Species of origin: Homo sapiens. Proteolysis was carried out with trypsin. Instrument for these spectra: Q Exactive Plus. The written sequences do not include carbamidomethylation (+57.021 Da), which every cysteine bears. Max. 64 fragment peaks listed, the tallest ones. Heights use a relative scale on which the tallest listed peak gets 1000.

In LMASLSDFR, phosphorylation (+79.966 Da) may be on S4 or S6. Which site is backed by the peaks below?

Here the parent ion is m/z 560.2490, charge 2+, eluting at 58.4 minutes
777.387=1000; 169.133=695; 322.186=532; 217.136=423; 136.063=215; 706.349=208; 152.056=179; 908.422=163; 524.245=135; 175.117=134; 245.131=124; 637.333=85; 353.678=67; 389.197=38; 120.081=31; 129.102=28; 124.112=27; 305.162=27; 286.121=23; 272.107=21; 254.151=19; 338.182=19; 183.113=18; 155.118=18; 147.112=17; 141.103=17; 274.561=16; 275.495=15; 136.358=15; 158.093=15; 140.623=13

The modification lies on S4, hence LMAS(+79.97)LSDFR. The modification must be on S4, not on S6, to fit y4 at 524.245 and y5 at 637.333.

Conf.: 99%
Peak annotations:
y1 175.117
y2 322.186
y4 524.245
y5 637.333
b2 245.131
y1-17 158.093
y2-17 305.162
y6-98 706.349
y6-98(2+) 353.678
y7-98 777.387
y7-98(2+) 389.197
y8-98 908.422
a2 217.136
imm. F 120.081